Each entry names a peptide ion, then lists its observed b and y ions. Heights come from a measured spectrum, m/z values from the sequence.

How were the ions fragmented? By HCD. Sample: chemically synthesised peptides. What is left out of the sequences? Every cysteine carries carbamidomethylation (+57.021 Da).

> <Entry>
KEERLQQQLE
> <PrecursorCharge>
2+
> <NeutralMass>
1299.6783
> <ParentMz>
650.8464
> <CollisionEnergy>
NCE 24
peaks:
148.060 : 4 (y(1))
258.145 : 1 (b(2))
261.145 : 11 (y(2))
387.187 : 2 (b(3))
389.203 : 6 (y(3))
456.749 : 4 (b(7)²⁺)
517.262 : 5 (y(4))
520.778 : 46 (b(8)²⁺)
543.289 : 3 (b(4))
577.320 : 100 (b(9)²⁺)
645.320 : 2 (y(5))
656.373 : 4 (b(5))
784.431 : 12 (b(6))
912.490 : 11 (b(7))
914.505 : 3 (y(7))
1040.548 : 7 (b(8))
1043.548 : 6 (y(8))
1172.591 : 8 (y(9))
END

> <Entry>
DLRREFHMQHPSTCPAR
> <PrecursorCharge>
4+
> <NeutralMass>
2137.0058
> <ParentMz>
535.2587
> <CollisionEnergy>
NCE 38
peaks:
172.108 : 3 (y(3)²⁺)
175.119 : 100 (y(1))
246.156 : 3 (y(2))
335.685 : 3 (b(5)²⁺)
343.209 : 36 (y(3))
385.219 : 3 (b(3))
394.690 : 26 (y(7)²⁺)
450.888 : 3 (b(10)³⁺)
477.749 : 15 (b(7)²⁺)
490.224 : 23 (y(12)³⁺)
503.239 : 22 (y(4))
512.249 : 4 (b(12)³⁺)
543.269 : 23 (b(8)²⁺)
604.287 : 60 (y(5))
607.298 : 55 (b(9)²⁺)
675.828 : 44 (b(10)²⁺)
691.319 : 69 (y(6))
788.372 : 26 (y(7))
END

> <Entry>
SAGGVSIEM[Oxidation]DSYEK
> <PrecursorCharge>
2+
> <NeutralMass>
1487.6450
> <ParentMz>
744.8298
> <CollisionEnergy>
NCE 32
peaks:
147.113 : 8 (y(1))
159.076 : 27 (b(2))
216.098 : 12 (b(3))
273.119 : 61 (b(4))
276.155 : 8 (y(2))
372.188 : 17 (b(5))
439.219 : 11 (y(3))
459.220 : 3 (b(6))
515.724 : 2 (y(8)²⁺)
526.251 : 25 (y(4))
559.240 : 3 (y(9)²⁺)
608.774 : 2 (y(10)²⁺)
641.278 : 19 (y(5))
788.313 : 20 (y(6))
917.356 : 55 (y(7))
1030.440 : 29 (y(8))
1117.472 : 100 (y(9))
1216.540 : 9 (y(10))
1273.562 : 6 (y(11))
1330.583 : 14 (y(12))
END

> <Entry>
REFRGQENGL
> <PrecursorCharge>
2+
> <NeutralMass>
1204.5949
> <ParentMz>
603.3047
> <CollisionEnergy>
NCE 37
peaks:
132.102 : 48 (y(1))
189.123 : 65 (y(2))
286.151 : 65 (b(2))
433.219 : 55 (b(3))
452.225 : 100 (b(7)²⁺)
460.733 : 51 (y(8)²⁺)
509.247 : 59 (b(8)²⁺)
537.757 : 57 (b(9)²⁺)
589.320 : 38 (b(4))
646.342 : 40 (b(5))
903.443 : 32 (b(7))
920.458 : 95 (y(8))
1049.501 : 71 (y(9))
END

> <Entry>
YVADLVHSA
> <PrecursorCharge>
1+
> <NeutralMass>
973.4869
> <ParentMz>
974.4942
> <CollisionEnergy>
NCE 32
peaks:
263.139 : 27 (b(2))
314.146 : 100 (y(3))
334.176 : 8 (b(3))
413.214 : 12 (y(4))
449.203 : 39 (b(4))
562.287 : 32 (b(5))
661.356 : 10 (b(6))
798.414 : 17 (b(7))
885.446 : 8 (b(8))
END

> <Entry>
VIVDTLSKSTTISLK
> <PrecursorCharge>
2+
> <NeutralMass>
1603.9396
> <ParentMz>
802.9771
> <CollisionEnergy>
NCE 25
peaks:
147.113 : 17 (y(1))
213.160 : 46 (b(2))
260.197 : 17 (y(2))
347.229 : 23 (y(3))
528.303 : 14 (b(5))
589.853 : 26 (y(11)²⁺)
641.387 : 14 (b(6))
647.367 : 34 (y(12)²⁺)
696.901 : 100 (y(13)²⁺)
749.440 : 26 (y(7))
877.535 : 15 (y(8))
964.567 : 35 (y(9))
1077.651 : 16 (y(10))
1178.699 : 14 (y(11))
1293.726 : 21 (y(12))
1392.794 : 14 (y(13))
END